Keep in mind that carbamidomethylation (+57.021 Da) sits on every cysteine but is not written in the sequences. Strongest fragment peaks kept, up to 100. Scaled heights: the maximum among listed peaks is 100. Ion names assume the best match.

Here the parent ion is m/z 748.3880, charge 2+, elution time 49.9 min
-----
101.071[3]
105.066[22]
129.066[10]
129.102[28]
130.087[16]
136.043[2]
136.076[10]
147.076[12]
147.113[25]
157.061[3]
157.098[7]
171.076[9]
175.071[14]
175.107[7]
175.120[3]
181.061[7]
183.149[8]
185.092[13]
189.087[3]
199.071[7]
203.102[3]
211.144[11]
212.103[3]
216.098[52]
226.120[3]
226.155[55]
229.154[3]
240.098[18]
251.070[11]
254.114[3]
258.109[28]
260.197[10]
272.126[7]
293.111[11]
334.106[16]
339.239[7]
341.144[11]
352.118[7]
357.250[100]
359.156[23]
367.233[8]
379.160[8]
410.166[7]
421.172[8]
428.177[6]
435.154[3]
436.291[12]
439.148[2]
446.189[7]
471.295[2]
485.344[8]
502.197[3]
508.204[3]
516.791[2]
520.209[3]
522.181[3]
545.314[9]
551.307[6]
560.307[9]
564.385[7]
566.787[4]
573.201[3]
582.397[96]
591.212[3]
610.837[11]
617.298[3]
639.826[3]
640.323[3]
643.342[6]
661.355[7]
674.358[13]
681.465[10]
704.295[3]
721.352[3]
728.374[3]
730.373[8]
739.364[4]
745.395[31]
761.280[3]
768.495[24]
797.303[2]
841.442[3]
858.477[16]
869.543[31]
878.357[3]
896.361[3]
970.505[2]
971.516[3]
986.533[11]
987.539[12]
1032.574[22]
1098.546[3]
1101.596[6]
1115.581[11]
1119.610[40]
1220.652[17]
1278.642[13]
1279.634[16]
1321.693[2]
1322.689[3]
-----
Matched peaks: 147.113: y1+ | 260.197: y2+ | 357.250: y3+ | 485.344: y4+ | 582.397: y5+ | 681.465: y6+ | 768.495: y7+ | 869.543: y8+ | 1032.574: y9+ | 516.791: y9++ | 1119.610: y10+ | 560.307: y10++ | 1220.652: y11+ | 610.837: y11++ | 1321.693: y12+ | 661.355: y12++ | 175.071: b2+ | 129.102: y1-H2O+ | 130.087: y1-NH3+ | 339.239: y3-H2O+ | 1101.596: y10-H2O+ | 551.307: y10-H2O++ | 157.061: b2-H2O+ | 258.109: b3-H2O+ | 359.156: b4-H2O+ | 446.189: b5-H2O+ | 797.303: b8-H2O+ | 896.361: b9-H2O+ | 147.076: a2+ | 171.076: internal ST-H2O | 175.107: internal TT-CO | 183.149: internal PL-CO | 185.092: internal TT-H2O | 189.087: internal ST | 203.102: internal TT | 211.144: internal PL | 226.155: internal PK | 251.070: internal SM(diox) | 334.106: internal TSM(diox)-H2O | 352.118: internal TSM(diox) | 436.291: internal PKPL | 439.148: internal SM(diox)TS | 1322.689: y12+ isotope
Ranked matches:
#1 SSTTSM(diox)TSVPKPLK (prob. 90%)
PTMs: dioxidation on M6
Calculated monoisotopic mass: 1494.7600 Da
Backbone bonds with an ion: 12 of 13
Measured neutral mass: 1494.761 Da

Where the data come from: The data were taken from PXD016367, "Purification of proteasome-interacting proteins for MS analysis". Derived from Homo sapiens. Sample conditions: strain: HCT116; material: cells; genotype: PSMD6-EGFP-3xFLAG knock-in (homozygous); treatment: formaldehyde cross-linking 0.2%; extract: anti-FLAG pull-down, FLAG peptide elution. The sample was digested using trypsin. Peptides were fragmented with HCD and the spectra were recorded on Q Exactive.